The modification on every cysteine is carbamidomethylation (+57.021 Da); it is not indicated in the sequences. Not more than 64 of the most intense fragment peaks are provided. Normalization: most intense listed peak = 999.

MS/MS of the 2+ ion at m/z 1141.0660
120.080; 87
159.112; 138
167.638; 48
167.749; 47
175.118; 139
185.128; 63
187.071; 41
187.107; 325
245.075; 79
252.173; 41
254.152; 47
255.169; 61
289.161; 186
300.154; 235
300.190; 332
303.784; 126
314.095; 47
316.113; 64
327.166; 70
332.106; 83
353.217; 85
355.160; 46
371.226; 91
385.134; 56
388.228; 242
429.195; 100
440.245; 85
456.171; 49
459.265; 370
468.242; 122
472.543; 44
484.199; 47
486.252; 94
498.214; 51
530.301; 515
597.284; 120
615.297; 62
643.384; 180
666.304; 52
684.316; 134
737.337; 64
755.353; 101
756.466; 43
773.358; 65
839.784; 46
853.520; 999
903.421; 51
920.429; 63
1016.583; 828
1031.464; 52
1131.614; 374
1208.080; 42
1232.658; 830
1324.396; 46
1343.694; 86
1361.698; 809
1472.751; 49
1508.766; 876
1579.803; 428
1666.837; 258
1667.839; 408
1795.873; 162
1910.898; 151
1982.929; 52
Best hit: SVLADESAFETDYPLLAAVNR 99%
Calculated mass: 2280.1274 Da
Error: -4.4 ppm
Share of listed intensity explained: 90%
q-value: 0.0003
Protein: Aminopeptidase W07G4.4 (LOC116302420, A0A6P8IMG4)
Precursor neutral mass: 2280.117 Da
Annotated peaks:
imm(F) 120.080
a2 159.112
y1 175.118
internal-LA 185.128
internal-AD 187.071
b2 187.107
internal-DE 245.075
y2 289.161
internal-LAD 300.154
b3 300.190
internal-DES-H2O 314.095
internal-ADE 316.113
internal-DES 332.106
b4-H2O 353.217
b4 371.226
y3 388.228
internal-LADE 429.195
y4 459.265
b5-H2O 468.242
b5 486.252
y5 530.301
b6-H2O 597.284
b6 615.297
y6 643.384
b7-H2O 684.316
b8-H2O 755.353
y7 756.466
b8 773.358
y8 853.520
b9 920.429
y9 1016.583
b10-H2O 1031.464
y10 1131.614
y11 1232.658
y12-H2O 1343.694
y12 1361.698
y13 1508.766
y14 1579.803
y15 1666.837
y15 iso1 1667.839
y16 1795.873
y17 1910.898

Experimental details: The sample was prepared from Actinia fragacea. Recorded for this sample: extract: SDT buffer protein extract, trypsin digest. The digest was prepared with trypsin. MS/MS on Q Exactive HF, fragmentation by HCD.